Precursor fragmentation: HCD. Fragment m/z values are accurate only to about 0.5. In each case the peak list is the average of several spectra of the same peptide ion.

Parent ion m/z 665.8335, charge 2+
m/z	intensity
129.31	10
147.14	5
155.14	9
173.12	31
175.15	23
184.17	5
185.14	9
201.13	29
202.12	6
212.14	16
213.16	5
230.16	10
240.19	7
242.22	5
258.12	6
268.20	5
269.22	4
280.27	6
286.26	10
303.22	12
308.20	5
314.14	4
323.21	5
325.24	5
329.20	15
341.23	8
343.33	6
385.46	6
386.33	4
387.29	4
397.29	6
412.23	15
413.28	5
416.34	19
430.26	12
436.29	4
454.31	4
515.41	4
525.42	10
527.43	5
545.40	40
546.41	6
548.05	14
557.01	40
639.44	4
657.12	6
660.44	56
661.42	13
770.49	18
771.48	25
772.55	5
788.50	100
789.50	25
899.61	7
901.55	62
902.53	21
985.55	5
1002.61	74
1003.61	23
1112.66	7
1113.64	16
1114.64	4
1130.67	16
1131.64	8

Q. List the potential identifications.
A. AEQTLQDELQR
Chance of being right: 0.99

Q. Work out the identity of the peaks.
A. [(788.50, "y6"), (1002.61, "y8"), (901.55, "y7"), (660.44, "y5"), (545.40, "y4"), (557.01, "y9-H2O 2+"), (173.12, "a2"), (201.13, "b2"), (771.48, "y6-NH3"), (789.50, "y6 isotope"), (1003.61, "y8 isotope"), (175.15, "y1"), (902.53, "y7 isotope"), (416.34, "y3"), (770.49, "y6-H2O"), (1130.67, "y9"), (1113.64, "y9-NH3"), (329.20, "b3"), (412.23, "b4-H2O"), (661.42, "y5 isotope"), (303.22, "y2"), (430.26, "b4"), (286.26, "y2-NH3"), (525.42, "b5-H2O"), (1131.64, "y9 isotope"), (1112.66, "y9-H2O"), (546.41, "y4 isotope"), (985.55, "y8-NH3"), (184.17, "b2-NH3"), (772.55, "y6-NH3 isotope"), (527.43, "y4-H2O"), (515.41, "a5"), (1114.64, "y9-NH3 isotope")]

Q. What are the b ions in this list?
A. b2, b3 and b4.

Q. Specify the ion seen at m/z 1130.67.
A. m/z 1130.67 is assigned as y9, that is, the last 9 residues (QTLQDELQR), charge 1+.

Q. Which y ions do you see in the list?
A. y1, y2, y3, y4, y5, y6, y7, y8 and y9.

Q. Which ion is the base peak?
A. It is y6 at m/z 788.50: the last 6 residues (QDELQR), charge 1+.